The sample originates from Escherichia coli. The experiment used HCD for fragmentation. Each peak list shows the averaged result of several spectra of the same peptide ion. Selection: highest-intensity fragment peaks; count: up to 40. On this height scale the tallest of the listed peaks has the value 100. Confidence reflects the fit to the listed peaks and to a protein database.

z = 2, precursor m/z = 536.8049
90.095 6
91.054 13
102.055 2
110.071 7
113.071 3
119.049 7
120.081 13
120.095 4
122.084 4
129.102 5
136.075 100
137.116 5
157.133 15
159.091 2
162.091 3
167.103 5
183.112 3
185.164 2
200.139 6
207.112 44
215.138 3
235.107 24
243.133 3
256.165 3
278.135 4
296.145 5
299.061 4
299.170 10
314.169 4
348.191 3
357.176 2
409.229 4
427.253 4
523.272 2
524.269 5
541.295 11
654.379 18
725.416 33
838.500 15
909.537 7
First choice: YAIALNLER[+10.0083], probability 99%
Modified residues: a heavy SILAC label on R9 | Chemical formula: C42[13C]6H79N9[15N]4O14 | Share of listed intensity explained: 71% | Source protein: ATP synthase subunit alpha (atpA, P0ABB0) | Residues: 60-68 | Order not fixed by the main ion series: E8-R9
Fragment ions:
imm(Y)	136.075
a(2)	207.112
y(6)	725.416
b(2)	235.107
y(5)	654.379
y(7)	838.500
y(4)	541.295
internal ALN	299.170
y(8)	909.537
y(4)-NH3	524.269
y(3)	427.253
y(2)	314.169
internal AIA	256.165
internal LE	243.133
internal LE-CO	215.138
b(3)	348.191
imm(E)	102.055
internal NLE	357.176